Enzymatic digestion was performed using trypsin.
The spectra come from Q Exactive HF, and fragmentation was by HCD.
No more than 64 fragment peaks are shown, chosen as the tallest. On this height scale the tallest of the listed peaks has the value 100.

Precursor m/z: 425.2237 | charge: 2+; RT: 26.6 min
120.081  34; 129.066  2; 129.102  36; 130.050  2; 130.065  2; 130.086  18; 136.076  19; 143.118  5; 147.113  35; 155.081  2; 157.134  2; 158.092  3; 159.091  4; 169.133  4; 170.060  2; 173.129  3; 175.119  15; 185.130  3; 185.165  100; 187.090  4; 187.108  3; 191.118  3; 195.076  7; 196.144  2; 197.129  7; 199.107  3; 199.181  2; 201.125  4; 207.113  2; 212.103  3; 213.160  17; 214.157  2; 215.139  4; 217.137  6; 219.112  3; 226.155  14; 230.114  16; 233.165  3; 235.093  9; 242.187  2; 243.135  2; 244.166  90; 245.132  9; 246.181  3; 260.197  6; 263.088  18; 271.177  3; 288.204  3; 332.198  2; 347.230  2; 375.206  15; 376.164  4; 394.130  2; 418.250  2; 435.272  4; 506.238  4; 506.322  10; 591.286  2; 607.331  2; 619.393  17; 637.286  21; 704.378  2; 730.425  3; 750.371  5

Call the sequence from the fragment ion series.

Precursor (2+) at m/z 425.2237: neutral mass 848.433 Da.

y ions: C-terminus first, starting mass water plus a proton (19.018):
y1 147.113: +128.095 = K
y2 244.166: +97.053 = P
y3 375.206: +131.040 = M
y5 637.286: +262.080 = a gap (could be D + F, or D + M(+15.99), or M + M, in either order)
y6 750.371: +113.085 = L/I
Whole peptide (MH+) minus the last y ion: 99.07 = V

From these steps alone: VL[262.080]MPK. L = Leu or Ile.

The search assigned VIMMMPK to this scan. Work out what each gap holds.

The gap of 262.080 is MM, calculated 262.081.
The whole peptide comes to 848.432 Da, against 848.433 measured.

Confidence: very strong, 99%
Peak assignments: y1-H2O = 129.10 | y1-NH3 = 130.09 | y1 = 147.11 | a2 = 185.17 | b2 = 213.16 | IM-CO internal = 217.14 | y2-H2O = 226.16 | MM-CO internal = 235.09 | y2 = 244.17 | IM internal = 245.13 | MM internal = 263.09 | y3 = 375.21 | MMM internal = 394.13 | y5 = 637.29 | y6 = 750.37